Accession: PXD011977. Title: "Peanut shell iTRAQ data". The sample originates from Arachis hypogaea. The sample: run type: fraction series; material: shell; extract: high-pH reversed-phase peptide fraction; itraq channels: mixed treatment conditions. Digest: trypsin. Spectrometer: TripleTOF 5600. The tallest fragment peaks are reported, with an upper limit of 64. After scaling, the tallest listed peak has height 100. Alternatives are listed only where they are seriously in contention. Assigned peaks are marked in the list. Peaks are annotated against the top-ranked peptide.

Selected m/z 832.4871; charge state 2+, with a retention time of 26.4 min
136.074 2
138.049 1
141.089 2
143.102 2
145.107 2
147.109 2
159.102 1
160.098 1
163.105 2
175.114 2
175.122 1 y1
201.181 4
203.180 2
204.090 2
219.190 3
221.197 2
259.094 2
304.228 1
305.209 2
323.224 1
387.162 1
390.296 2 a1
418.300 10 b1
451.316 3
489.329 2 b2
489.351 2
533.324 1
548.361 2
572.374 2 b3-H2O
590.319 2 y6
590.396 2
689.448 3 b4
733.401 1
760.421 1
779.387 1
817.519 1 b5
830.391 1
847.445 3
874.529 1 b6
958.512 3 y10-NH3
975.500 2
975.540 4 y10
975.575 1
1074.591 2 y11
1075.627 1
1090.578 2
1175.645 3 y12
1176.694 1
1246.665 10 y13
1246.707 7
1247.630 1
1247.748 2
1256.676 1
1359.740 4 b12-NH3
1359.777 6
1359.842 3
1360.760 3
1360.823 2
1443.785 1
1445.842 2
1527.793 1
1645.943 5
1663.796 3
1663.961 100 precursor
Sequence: (+304.21)-IATVQGLSGTGSLR [near certain, 99%]
Formula: C64[13C]7H126N21[15N]O23 | Theoretical neutral mass: 1662.9571 Da | Error: +1.5 ppm | Explained intensity: 60% | Source protein: Aspartate aminotransferase (Ahy_B06g085641, A0A444YV53) | Taxon: Arachis hypogaea | Precursor neutral mass: 1662.960 Da